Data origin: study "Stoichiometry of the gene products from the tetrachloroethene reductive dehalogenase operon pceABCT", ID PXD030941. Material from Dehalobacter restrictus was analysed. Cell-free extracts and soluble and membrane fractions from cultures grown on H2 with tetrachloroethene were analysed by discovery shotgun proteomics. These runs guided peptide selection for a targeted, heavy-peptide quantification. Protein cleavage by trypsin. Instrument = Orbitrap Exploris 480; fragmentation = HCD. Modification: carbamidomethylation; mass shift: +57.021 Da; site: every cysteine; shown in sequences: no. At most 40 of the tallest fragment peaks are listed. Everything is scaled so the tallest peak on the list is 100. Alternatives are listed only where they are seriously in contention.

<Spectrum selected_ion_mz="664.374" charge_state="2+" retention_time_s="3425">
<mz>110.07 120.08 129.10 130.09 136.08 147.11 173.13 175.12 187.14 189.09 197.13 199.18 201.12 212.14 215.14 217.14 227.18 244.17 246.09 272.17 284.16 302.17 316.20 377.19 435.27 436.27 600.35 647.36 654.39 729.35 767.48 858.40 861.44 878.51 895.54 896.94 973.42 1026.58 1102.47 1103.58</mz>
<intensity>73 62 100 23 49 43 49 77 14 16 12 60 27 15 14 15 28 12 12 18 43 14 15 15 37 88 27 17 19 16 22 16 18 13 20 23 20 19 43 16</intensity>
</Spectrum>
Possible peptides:
  STLMQLTAHVVK (near certain)
Modifications: none
Elemental formula: C58H102N16O17S
Theoretical neutral mass: 1326.7330 Da
Explained intensity: 33%
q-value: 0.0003
Neutral mass: 1326.733 Da
Order not fixed by the main ion series: S1-T2, T7-V11
Fragment annotation: immonium H (110.07) | y(1)-H2O (129.10) | y(1)-NH3 (130.09) | y(1) (147.11) | b(2) (189.09) | b(3)-H2O (284.16) | b(3) (302.17) | y(6) (654.39) | y(7) (767.48) | y(8)-NH3 (878.51) | y(8) (895.54) | y(9) (1026.58)